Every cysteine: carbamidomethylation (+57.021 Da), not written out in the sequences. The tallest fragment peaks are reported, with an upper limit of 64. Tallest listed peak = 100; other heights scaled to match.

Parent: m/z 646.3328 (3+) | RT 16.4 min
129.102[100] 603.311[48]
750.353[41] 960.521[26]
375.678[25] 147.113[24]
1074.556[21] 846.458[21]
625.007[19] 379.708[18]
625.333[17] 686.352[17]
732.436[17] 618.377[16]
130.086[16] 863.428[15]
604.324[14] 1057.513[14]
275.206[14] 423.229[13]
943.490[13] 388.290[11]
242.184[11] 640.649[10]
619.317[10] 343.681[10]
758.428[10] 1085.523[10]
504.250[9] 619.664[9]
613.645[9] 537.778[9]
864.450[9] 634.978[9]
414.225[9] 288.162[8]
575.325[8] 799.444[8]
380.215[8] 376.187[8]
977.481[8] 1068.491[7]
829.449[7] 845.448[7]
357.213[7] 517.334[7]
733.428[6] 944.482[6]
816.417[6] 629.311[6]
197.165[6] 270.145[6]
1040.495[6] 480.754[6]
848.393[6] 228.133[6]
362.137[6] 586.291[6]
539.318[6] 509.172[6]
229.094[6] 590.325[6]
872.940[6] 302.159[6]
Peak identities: 147.113 -> y1, 275.206 -> y2, 388.290 -> y3, 517.334 -> y4, 618.377 -> y5, 732.436 -> y6, 846.458 -> y7, 960.521 -> y8, 480.754 -> y8 2+, 1074.556 -> y9, 537.778 -> y9 2+, 848.393 -> y14 2+, 242.184 -> b2, 357.213 -> b3, 504.250 -> b4, 603.311 -> b5, 302.159 -> b5 2+, 750.353 -> b6, 375.678 -> b6 2+, 863.428 -> b7, 977.481 -> b8, 129.102 -> y1-H2O, 130.086 -> y1-NH3, 829.449 -> y7-NH3, 943.490 -> y8-NH3, 1057.513 -> y9-NH3, 539.318 -> b5-CH4SO, 586.291 -> b5-NH3, 686.352 -> b6-CH4SO, 640.649 -> p-NH3 3+, 228.133 -> int. IN, 229.094 -> int. NN, 362.137 -> int. DM(ox)V, 509.172 -> int. DM(ox)VM(ox)
Peptide: KIDM(ox)VM(ox)INNNNTELKK (99%)
Theoretical neutral mass: 1935.9758 Da
Precursor mass error: +0.4 ppm
Matched intensity: 67%
Cleavages seen: 14 of 15
Protein: Oligopeptide-binding protein OppA (oppA, P24141)
Protein positions: 247-262
Taxon: Bacillus subtilis
Observed mass: 1935.977 Da
Order not fixed by the main ion series: K1-I2

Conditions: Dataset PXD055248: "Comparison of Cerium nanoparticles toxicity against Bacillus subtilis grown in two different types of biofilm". Derived from Bacillus subtilis. Conditions of this sample: strain: NCIB3610. Proteins were cut into peptides with trypsin. Spectrometer: Q Exactive.